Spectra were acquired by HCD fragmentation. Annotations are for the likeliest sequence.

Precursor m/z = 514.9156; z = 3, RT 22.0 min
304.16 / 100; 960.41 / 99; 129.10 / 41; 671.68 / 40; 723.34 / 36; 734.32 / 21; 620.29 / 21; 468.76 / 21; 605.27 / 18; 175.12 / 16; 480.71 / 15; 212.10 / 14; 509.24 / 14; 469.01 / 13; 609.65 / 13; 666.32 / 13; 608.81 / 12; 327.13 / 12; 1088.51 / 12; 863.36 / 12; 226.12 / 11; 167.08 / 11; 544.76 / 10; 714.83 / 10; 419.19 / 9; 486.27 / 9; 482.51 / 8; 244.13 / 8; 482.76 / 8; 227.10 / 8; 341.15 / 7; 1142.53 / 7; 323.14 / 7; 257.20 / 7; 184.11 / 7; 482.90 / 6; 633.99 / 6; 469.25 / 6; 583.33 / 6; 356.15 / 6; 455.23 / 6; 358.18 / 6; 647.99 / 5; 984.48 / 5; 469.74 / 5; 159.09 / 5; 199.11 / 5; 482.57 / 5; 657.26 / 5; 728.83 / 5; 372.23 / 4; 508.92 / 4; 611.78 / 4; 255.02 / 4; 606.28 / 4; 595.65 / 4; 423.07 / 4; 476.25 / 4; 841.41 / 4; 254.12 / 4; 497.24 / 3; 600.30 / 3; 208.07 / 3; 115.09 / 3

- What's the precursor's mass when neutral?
  1541.725 Da [(m/z − 1.00728) × 3].

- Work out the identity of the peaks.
  y1 +R 175.12; y2 +E 304.16; y3 +D 419.19; y4 +W 605.27; y5 +E 734.32; y6 +E 863.36; y7 +P 960.41; y7^2 480.71; y8 +K 1088.51; y8^2 544.76; y9^2 +K 608.81; y10^2 +D 666.32; y11^2 +N 723.34; y11^3 482.57; b2 +PN 212.10; b3 +D 327.13; b4 +K 455.23; b5 +K 583.33; b8^2 +PEE 469.74; b10^2 +WD 620.29; y11-NH3^2 714.83; b10-NH3^2 611.78; a2 184.11; prec-H2O^3 508.92; prec-NH3^3 509.24; internal PE-CO 199.11; internal PE 227.10; internal DK 244.13; internal KK 257.20; internal PEE 356.15; internal NDK 358.18; internal DKK 372.23; internal NDKK 486.27; internal PEEWD 657.26; immonium W 159.09

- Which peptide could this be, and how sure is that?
  PNDKKPEEWDER, 99%